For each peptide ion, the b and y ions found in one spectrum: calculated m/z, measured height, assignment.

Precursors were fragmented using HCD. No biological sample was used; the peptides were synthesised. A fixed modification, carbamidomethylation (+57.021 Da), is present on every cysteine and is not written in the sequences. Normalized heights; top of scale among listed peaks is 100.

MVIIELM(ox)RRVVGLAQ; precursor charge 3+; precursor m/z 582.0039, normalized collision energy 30
{147.08, 49} (y1+)
{218.11, 14} (y2+)
{231.12, 30} (b2+)
{344.20, 4} (b3+)
{579.83, 3} (b9++)
{644.36, 7} (y11++)
{700.91, 28} (y12++)
{707.41, 9} (b12++)
{757.45, 100} (y13++)
{763.95, 32} (b13++)
{799.47, 51} (b14++)
{806.98, 25} (y14++)

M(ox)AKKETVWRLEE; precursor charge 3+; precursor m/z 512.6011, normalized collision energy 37
{148.06, 13} (y1+)
{219.08, 4} (b2+)
{353.18, 2} (b6++)
{475.27, 2} (b4+)
{546.29, 17} (y4+)
{573.81, 3} (b9++)
{595.31, 2} (y9++)
{604.31, 4} (b5+)
{659.36, 2} (y10++)
{694.88, 3} (y11++)
{705.36, 3} (b6+)
{732.37, 100} (y5+)
{831.44, 20} (y6+)
{932.48, 12} (y7+)
{1061.53, 8} (y8+)
{1189.62, 3} (y9+)

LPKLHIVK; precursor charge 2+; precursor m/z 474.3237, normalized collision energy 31
{147.11, 22} (y1+)
{211.14, 6} (b2+)
{246.18, 18} (y2+)
{295.19, 6} (b5++)
{339.24, 4} (b3+)
{351.74, 4} (b6++)
{359.27, 6} (y3+)
{369.26, 7} (y6++)
{401.27, 2} (b7++)
{417.78, 100} (y7++)
{452.32, 2} (b4+)
{496.32, 12} (y4+)
{589.38, 21} (b5+)
{609.41, 29} (y5+)
{702.47, 7} (b6+)
{737.50, 33} (y6+)
{801.53, 5} (b7+)
{834.56, 30} (y7+)

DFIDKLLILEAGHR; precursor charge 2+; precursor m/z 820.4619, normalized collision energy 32
{175.12, 29} (y1+)
{263.10, 43} (b2+)
{369.20, 6} (y3+)
{376.19, 17} (b3+)
{440.24, 30} (y4+)
{491.21, 12} (b4+)
{569.28, 22} (y5+)
{575.36, 10} (y10++)
{619.31, 7} (b5+)
{632.87, 7} (y11++)
{664.88, 6} (b12++)
{682.36, 62} (y6+)
{732.39, 39} (b6+)
{733.41, 13} (b13++)
{762.95, 7} (y13++)
{795.45, 64} (y7+)
{845.48, 14} (b7+)
{908.53, 100} (y8+)
{958.56, 9} (b8+)
{1021.62, 73} (y9+)
{1149.71, 13} (y10+)
{1264.74, 32} (y11+)

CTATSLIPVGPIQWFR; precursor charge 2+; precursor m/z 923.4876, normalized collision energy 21
{175.12, 1} (y1+)
{262.09, 1} (b2+)
{322.19, 1} (y2+)
{333.12, 2} (b3+)
{434.17, 3} (b4+)
{508.27, 1} (y3+)
{521.20, 1} (b5+)
{634.29, 14} (b6+)
{636.33, 1} (y4+)
{747.37, 32} (b7+)
{846.46, 3} (y6+)
{903.48, 8} (y7+)
{943.49, 3} (b9+)
{1002.55, 1} (y8+)
{1099.60, 100} (y9+)
{1212.69, 12} (y10+)
{1325.77, 3} (y11+)
{1412.80, 3} (y12+)
{1513.85, 1} (y13+)

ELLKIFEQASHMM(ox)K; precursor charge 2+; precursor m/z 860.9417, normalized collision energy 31
{147.11, 8} (y1+)
{243.13, 100} (b2+)
{294.15, 27} (y2+)
{356.22, 31} (b3+)
{425.19, 23} (y3+)
{484.31, 28} (b4+)
{562.25, 22} (y4+)
{597.40, 57} (b5+)
{648.85, 15} (b11++)
{649.28, 20} (y5+)
{683.34, 30} (y11++)
{720.32, 20} (y6+)
{739.88, 20} (y12++)
{744.47, 12} (b6+)
{787.89, 21} (b13++)
{796.42, 10} (y13++)
{848.38, 17} (y7+)
{977.42, 34} (y8+)
{1124.49, 92} (y9+)
{1159.64, 11} (b10+)
{1237.57, 51} (y10+)
{1296.69, 15} (b11+)
{1365.67, 15} (y11+)

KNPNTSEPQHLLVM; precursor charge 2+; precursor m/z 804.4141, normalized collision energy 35
{150.06, 6} (y1+)
{243.15, 38} (b2+)
{249.13, 11} (y2+)
{340.20, 2} (b3+)
{454.24, 3} (b4+)
{498.74, 2} (b9++)
{555.29, 3} (b5+)
{567.27, 100} (b10++)
{612.35, 8} (y5+)
{623.81, 53} (b11++)
{642.32, 2} (b6+)
{680.35, 24} (b12++)
{683.35, 2} (y12++)
{729.89, 6} (b13++)
{740.37, 2} (y13++)
{771.36, 18} (b7+)
{837.47, 10} (y7+)
{868.42, 3} (b8+)
{996.47, 43} (b9+)
{1053.54, 2} (y9+)
{1133.53, 5} (b10+)
{1154.59, 3} (y10+)
{1246.62, 2} (b11+)
{1268.63, 1} (y11+)
{1365.68, 7} (y12+)